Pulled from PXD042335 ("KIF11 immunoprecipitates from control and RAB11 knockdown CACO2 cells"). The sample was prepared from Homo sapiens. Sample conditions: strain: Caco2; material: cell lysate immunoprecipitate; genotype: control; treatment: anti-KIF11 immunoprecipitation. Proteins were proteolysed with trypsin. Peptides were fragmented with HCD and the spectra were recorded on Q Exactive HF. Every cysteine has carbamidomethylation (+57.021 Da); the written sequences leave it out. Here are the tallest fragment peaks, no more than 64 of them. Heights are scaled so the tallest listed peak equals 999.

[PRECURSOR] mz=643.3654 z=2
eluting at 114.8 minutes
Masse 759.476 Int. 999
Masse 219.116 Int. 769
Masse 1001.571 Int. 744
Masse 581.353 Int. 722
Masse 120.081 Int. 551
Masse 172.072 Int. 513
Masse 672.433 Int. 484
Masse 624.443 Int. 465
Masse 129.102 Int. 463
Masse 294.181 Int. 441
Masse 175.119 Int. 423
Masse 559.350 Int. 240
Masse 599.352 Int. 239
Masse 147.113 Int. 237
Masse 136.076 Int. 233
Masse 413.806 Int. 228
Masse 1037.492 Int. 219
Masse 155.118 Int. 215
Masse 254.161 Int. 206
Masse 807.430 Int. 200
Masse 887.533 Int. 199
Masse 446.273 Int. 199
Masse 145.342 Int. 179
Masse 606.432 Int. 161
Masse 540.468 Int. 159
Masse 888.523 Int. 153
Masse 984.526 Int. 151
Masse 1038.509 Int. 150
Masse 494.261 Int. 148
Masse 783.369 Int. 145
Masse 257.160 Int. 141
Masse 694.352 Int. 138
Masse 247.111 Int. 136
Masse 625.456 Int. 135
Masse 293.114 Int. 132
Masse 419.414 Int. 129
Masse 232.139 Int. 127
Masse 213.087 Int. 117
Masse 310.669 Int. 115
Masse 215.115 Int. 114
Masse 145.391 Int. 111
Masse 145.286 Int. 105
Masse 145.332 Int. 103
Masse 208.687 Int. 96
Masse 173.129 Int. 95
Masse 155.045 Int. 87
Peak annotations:
  175.12 y1
  232.14 y2
  446.27 y4
  559.35 y5
  672.43 y6
  759.48 y7
  887.53 y8
  1001.57 y9
  172.07 b2
  215.12 y2-NH3
  155.05 b2-NH3
  257.16 a3
Peptide candidates:
#1 GNINQSLLTLGR (confidence 0.99)
Modifications: none; Monoisotopic mass: 1284.7150 Da; Precursor mass error: +1.0 ppm; Bond coverage: 9 of 11; From protein: Kinesin-like protein KIF11 (KIF11, P52732); Residues: 286-297; Protein's organism: Homo sapiens; Specificity: one end was not made by the enzyme; Order not fixed by the main ion series: G1-N2, T9-L10